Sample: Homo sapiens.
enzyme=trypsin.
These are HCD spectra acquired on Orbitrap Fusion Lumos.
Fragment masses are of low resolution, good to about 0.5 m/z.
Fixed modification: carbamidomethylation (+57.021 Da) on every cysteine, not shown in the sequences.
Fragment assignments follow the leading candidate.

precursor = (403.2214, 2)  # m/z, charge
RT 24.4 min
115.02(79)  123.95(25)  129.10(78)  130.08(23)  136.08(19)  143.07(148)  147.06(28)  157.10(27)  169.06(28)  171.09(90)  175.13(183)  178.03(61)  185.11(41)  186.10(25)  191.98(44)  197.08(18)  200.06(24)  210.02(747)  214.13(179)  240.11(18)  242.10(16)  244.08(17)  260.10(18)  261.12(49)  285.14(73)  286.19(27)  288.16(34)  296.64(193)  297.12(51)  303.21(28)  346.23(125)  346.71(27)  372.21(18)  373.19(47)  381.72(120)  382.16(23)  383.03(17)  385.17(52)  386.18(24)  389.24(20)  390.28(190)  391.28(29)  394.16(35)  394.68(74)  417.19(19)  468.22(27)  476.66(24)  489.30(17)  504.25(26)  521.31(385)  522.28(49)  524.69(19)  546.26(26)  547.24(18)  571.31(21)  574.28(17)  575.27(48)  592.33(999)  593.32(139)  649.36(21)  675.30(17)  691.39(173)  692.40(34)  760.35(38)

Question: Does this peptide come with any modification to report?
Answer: Yes. Reportable: carbamylation on the N-terminus.

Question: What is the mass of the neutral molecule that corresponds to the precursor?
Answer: It is 804.428 Da, since (m/z − 1.00728) × 2 gives that value.

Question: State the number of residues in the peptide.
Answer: It has 7 residues.

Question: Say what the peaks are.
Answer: y5 at 592.33, y4 at 521.31, y5²⁺ at 296.64, y3 at 390.28, y1 at 175.13, b2 at 214.13, y6 at 691.39, y5 13C at 593.32, y6²⁺ at 346.23, b1 at 115.02, b3 at 285.14, y4 13C at 522.28, y4²⁺ at 261.12, y5-NH3 at 575.27, y3-NH3 at 373.19, y6 13C at 692.40, y3 13C at 391.28, y2 at 303.21, y1-H2O at 157.10, y4-NH3 at 504.25

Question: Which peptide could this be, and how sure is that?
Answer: (+43.01)-AVAMSKR (strong)

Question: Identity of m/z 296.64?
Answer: m/z 296.64 is y5²⁺: the last 5 residues (AMSKR), charge 2+.

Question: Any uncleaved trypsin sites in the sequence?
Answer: 1 missed: after K6.

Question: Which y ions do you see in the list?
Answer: y1, y2, y3, y4, y5 and y6.